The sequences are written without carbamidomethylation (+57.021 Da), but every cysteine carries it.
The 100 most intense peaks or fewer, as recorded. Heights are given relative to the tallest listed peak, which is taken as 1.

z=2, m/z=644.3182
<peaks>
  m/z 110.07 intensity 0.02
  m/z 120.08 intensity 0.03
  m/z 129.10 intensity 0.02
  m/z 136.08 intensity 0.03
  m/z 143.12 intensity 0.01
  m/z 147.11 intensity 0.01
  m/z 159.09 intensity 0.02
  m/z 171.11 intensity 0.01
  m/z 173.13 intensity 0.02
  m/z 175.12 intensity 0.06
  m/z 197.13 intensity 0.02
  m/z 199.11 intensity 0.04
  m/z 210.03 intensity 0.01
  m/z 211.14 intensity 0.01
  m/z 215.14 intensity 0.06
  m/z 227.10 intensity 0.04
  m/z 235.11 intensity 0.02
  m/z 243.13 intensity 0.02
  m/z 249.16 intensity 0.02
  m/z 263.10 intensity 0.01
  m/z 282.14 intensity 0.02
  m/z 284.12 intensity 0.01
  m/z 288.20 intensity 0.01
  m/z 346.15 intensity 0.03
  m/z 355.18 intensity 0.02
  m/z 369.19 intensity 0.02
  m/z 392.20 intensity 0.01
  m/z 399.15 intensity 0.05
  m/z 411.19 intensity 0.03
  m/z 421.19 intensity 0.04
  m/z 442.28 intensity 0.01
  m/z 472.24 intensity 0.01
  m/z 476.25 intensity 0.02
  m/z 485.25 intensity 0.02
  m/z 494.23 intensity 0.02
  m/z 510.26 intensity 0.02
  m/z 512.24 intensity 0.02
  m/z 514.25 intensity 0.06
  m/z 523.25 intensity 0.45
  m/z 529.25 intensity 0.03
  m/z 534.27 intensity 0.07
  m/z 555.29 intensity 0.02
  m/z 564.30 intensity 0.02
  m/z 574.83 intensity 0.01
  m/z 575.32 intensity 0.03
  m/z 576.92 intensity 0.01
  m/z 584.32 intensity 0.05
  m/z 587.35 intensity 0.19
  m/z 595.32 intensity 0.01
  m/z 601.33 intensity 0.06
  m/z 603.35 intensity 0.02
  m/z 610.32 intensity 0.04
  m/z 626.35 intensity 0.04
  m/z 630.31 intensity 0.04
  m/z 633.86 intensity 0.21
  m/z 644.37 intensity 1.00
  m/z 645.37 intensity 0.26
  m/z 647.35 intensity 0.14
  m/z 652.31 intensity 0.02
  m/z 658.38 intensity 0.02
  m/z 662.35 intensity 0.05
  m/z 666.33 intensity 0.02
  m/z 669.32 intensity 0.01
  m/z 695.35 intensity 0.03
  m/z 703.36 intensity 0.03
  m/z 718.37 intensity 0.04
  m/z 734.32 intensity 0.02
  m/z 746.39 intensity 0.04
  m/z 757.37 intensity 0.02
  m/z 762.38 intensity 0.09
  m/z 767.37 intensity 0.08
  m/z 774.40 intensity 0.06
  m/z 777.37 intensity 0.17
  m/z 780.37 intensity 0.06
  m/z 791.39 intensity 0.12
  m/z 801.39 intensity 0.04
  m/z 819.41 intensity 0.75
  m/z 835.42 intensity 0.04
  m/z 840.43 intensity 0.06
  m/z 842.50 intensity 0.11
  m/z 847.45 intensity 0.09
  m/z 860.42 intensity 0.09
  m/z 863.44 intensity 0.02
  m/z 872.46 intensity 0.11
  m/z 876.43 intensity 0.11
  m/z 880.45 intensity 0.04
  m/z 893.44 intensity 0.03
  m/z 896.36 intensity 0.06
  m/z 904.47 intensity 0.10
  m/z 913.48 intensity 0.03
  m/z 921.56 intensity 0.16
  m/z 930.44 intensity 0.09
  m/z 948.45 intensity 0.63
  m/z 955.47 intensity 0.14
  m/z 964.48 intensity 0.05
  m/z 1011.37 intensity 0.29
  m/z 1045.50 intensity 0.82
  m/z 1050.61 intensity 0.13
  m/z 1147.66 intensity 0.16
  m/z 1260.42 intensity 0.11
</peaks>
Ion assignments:
* 175.12 = y1+ +R
* 421.19 = y3+ +MD
* 534.27 = y4+ +L
* 647.35 = y5+ +L
* 762.38 = y6+ +D
* 819.41 = y7+ +G
* 948.45 = y8+ +E
* 1045.50 = y9+ +P
* 523.25 = y9++
* 243.13 = b2+ +EL
* 930.44 = y8-H2O+
* 514.25 = y9-H2O++
* 215.14 = a2+
* 199.11 = PE-CO internal
* 211.14 = LP internal
* 227.10 = PE internal
* 284.12 = PEG internal
* 399.15 = PEGD internal
* 512.24 = PEGDL internal
Top hit: ELPEGDLLMDR
Chance of being right: 0.99
Lower-ranked matches: none close
PTMs: none; Intensity explained: 39%; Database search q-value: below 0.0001; Residues whose order the peaks leave open: E1-L2, M9-D10

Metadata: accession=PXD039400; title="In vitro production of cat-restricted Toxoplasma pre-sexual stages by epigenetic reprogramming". Species in the dataset: Homo sapiens and Toxoplasma gondii RH. Sample details: strain: RH AP2XII-1 mAID / AP2XI-2 mAID; material: infected human foreskin fibroblast cells; genotype: AP2XII-1 and AP2XI-2 conditional double knockdown (auxin-inducible degron); treatment: indole-3-acetic acid (AP2 depletion); time: 48 h; medium: DMEM with 10% fetal bovine serum. Peptides were generated by digestion with trypsin. Spectrometer: Q Exactive HF.